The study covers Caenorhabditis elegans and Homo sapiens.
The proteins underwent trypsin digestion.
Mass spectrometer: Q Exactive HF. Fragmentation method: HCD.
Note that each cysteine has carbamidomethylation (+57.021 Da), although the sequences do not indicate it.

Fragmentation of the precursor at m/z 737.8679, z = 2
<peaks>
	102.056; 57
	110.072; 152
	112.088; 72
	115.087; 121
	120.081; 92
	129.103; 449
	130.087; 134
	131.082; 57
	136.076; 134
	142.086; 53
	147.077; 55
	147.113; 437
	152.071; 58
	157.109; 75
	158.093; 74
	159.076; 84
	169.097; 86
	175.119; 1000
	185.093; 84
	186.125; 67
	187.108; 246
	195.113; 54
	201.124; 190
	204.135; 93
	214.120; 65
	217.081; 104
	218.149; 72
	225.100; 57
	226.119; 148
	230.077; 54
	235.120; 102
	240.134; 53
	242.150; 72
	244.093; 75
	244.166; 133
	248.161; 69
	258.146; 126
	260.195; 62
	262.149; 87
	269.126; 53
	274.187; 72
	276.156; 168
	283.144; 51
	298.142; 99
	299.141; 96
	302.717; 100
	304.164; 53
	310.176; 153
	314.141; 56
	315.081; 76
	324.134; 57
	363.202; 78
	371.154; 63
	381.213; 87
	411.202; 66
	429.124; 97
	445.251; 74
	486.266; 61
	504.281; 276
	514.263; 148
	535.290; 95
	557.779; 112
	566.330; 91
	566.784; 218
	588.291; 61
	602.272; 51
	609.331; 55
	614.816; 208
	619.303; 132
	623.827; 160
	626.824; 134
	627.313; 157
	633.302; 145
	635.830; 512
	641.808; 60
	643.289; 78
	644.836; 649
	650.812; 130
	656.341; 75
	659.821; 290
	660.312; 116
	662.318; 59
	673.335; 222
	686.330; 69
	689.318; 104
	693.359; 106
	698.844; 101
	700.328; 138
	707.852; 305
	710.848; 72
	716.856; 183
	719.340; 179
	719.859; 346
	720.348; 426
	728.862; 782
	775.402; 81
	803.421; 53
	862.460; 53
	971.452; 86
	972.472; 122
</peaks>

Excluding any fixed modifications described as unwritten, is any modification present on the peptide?
No, nothing to report.

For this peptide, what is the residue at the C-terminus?
Arginine, symbol R.

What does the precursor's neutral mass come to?
(m/z − 1.00728) × 2 = 1473.721 Da.

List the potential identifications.
ADLREDRDTVER
Probability: 99%
Could also be: -

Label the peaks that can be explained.
imm(E)	102.056
imm(R-NH3)	112.088
y1-H2O+	157.109
y1-NH3+	158.093
a2+	159.076
y1+	175.119
y2+	304.164
y4-H2O+	486.266
y4+	504.281
internal DLRE	514.263
y9++	588.291
y5-NH3+	602.272
y5+	619.303
y10-H2O++	635.830
b11-H2O++	641.808
y10++	644.836
b11++	650.812
b6+	700.328
prec-H2O++	728.862
y6+	775.402
b8+	971.452

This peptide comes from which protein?
Ras-related protein ced-10 (ced-10, Q03206, Caenorhabditis elegans), residues 117 to 128.

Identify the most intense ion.
It is y1+ at m/z 175.119: the last residue (R), charge 1+.

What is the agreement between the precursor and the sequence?
The m/z calculates to 737.8659, so the error is +2.8 ppm.